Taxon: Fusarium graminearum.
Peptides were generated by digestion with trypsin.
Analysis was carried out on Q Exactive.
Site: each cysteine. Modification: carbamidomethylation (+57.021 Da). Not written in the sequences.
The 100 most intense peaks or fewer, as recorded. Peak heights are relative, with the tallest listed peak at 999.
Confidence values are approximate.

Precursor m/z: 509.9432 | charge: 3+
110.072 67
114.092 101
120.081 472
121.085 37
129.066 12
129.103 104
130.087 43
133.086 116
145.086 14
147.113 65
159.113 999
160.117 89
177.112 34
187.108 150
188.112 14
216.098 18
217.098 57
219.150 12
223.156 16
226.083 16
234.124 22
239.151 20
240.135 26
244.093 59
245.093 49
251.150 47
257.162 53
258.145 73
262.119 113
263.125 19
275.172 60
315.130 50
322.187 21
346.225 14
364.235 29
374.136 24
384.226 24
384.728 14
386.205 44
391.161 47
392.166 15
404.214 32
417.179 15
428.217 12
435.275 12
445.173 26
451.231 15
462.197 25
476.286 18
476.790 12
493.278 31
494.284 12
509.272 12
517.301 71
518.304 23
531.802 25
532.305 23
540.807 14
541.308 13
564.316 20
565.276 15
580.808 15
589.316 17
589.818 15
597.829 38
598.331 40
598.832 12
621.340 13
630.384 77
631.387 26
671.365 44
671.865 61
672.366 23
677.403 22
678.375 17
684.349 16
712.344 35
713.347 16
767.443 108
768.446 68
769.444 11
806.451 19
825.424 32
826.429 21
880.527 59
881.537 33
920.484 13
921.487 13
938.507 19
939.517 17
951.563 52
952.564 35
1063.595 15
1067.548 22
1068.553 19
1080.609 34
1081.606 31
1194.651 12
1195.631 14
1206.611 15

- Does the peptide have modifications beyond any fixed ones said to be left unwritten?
  No, nothing to report.

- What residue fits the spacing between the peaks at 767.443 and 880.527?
  gap=113.084; residue=leucine or isoleucine (L/I); residue mass=113.084

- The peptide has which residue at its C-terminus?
  Residue: lysine (K).

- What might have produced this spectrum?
  SVFNEALHLLEQK, 0.99

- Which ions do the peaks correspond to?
  110.072 is imm. H, 120.081 is imm. F, 121.085 is imm. F iso1, 129.103 is y1-H2O, 130.087 is y1-NH3, 147.113 is y1, 159.113 is a2, 160.117 is a2 iso1, 187.108 is b2, 188.112 is b2 iso1, 216.098 is int. NE-CO, 223.156 is int. LH-CO, 226.083 is int. NE-H2O, 234.124 is int. FN-CO, 244.093 is int. NE, 251.150 is int. LH, 257.162 is y2-H2O, 258.145 is y2-NH3, 262.119 is int. FN, 263.125 is int. FN iso1, 275.172 is y2, 315.130 is int. NEA, 322.187 is int. ALH, 364.235 is int. LHL, 384.226 is y6^2+, 384.728 is y6^2+ iso1, 386.205 is y3-H2O, 391.161 is int. FNE, 392.166 is int. FNE iso1, 404.214 is y3, 428.217 is int. NEAL, 435.275 is int. ALHL, 451.231 is int. EALH, 462.197 is int. FNEA, 476.286 is y8^2+, 476.790 is y8^2+ iso1, 493.278 is int. HLLE, 494.284 is int. HLLE iso1, 517.301 is y4, 518.304 is y4 iso1, 531.802 is y9-H2O^2+, 532.305 is y9-H2O^2+ iso1, 540.807 is y9^2+, 541.308 is y9^2+ iso1, 589.316 is y10-NH3^2+, 589.818 is y10-NH3^2+ iso1, 597.829 is y10^2+, 598.331 is y10^2+ iso1, 598.832 is y10^2+ iso2, 630.384 is y5, 631.387 is y5 iso1, 671.365 is y11^2+, 671.865 is y11^2+ iso1, 672.366 is y11^2+ iso2, 767.443 is y6, 768.446 is y6 iso1, 769.444 is y6 iso2, 880.527 is y7, 881.537 is y7 iso1, 951.563 is y8, 952.564 is y8 iso1, 1080.609 is y9, 1081.606 is y9 iso1, 1194.651 is y10

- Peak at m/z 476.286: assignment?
  The ion observed at m/z 476.286 is y8^2+. It represents the last 8 residues (ALHLLEQK), charge 2+.